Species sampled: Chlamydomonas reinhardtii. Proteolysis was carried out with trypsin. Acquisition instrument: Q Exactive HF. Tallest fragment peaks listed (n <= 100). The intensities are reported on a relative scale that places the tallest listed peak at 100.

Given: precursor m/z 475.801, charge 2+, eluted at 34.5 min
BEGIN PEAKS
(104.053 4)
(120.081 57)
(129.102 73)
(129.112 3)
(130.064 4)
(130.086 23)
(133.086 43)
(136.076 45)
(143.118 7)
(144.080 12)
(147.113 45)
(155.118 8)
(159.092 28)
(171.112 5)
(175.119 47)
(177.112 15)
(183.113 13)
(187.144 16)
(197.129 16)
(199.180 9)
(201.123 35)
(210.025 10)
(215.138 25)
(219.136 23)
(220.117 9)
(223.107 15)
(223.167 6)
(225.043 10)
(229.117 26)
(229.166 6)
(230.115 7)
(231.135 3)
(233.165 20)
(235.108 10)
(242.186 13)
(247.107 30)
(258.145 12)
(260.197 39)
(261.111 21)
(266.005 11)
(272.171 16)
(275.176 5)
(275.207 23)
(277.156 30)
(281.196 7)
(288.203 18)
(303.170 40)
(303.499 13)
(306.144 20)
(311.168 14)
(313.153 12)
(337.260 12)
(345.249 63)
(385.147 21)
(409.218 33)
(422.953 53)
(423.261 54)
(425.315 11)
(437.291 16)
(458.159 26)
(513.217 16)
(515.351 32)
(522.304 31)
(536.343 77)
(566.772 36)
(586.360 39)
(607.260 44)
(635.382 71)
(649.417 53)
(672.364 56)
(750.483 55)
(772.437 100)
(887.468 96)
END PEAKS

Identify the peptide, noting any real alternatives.
- VTTIIYLK, probability 0.99

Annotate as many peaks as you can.
ion	m/z
y1+	147.113
y2+	260.197
y3+	423.261
y4+	536.343
y6+	750.483
b2+	201.123
y1-H2O+	129.102
y1-NH3+	130.086
y2-H2O+	242.186
b2-H2O+	183.113
immonium Y	136.076

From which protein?
Plasma membrane ATPase (CHLRE_03g164600v5, A8IFK0), residues 812 to 819 (shared; other genes: 1).

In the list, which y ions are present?
y1, y2, y3, y4 and y6.